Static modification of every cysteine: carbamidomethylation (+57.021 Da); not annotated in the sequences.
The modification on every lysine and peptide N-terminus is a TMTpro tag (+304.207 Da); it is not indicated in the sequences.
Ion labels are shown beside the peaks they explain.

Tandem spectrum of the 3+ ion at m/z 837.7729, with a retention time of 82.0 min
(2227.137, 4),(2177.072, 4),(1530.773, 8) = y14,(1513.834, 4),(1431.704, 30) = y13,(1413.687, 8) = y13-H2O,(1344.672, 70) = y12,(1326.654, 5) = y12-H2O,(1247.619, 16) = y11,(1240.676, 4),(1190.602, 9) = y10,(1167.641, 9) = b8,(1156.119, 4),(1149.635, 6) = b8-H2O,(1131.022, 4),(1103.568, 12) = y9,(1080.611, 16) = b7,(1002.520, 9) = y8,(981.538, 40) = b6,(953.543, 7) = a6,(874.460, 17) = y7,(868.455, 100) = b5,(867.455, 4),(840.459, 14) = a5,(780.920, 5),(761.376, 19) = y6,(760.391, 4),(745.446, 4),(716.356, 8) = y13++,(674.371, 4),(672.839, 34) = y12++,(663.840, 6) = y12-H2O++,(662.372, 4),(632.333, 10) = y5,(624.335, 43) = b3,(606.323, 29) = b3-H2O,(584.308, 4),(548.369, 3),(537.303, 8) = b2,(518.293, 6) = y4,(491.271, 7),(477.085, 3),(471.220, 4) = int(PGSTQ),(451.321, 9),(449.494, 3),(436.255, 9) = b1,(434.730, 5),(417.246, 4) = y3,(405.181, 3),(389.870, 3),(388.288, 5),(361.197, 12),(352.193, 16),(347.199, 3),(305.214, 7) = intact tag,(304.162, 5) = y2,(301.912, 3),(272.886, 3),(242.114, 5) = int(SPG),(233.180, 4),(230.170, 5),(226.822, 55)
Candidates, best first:
#1 MTSPFLVSPGSTQIQ[Deamidated]NTIER - 0.95
Intensity explained: 75%
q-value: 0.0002
Organism: Bdellovibrio bacteriovorus
Measured neutral mass: 2510.297 Da

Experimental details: Digested with trypsin. The peptides were measured on Orbitrap Fusion Lumos.